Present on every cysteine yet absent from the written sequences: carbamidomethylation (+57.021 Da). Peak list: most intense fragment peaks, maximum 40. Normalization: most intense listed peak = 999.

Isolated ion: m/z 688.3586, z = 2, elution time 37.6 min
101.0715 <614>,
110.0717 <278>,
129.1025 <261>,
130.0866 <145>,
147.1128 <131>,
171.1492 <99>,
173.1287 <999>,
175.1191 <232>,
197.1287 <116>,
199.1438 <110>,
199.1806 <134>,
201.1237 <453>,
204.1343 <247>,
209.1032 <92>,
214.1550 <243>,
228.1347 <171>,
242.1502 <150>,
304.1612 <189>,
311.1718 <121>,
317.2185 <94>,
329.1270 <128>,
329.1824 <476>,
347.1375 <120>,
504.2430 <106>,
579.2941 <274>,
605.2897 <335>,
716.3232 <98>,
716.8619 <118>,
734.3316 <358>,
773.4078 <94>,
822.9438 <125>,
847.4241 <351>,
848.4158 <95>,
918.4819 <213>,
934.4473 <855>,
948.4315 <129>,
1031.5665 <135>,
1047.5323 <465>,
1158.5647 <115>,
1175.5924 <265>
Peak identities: 101.0715 (Q immonium); 173.1287 (a(2)); 175.1191 (y(1)); 201.1237 (b(2)); 214.1550 (internal-QL-CO); 228.1347 (internal-VQ); 242.1502 (internal-QL); 304.1612 (y(2)); 311.1718 (b(3)-H2O); 329.1824 (b(3)); 504.2430 (y(4)); 579.2941 (y(10)-H2O^2+); 605.2897 (y(5)); 716.3232 (y(6)-H2O); 734.3316 (y(6)); 847.4241 (y(7)); 934.4473 (y(8)); 1047.5323 (y(9)); 1158.5647 (y(10)-NH3); 1175.5924 (y(10))
Peptide: TVQLSLETAEER
Confidence: 0.99
Mods: none | Mass error: +2.6 ppm | Bonds covered: 9 of 11

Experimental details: Peptides were generated by digestion with trypsin. Fragmentation: HCD.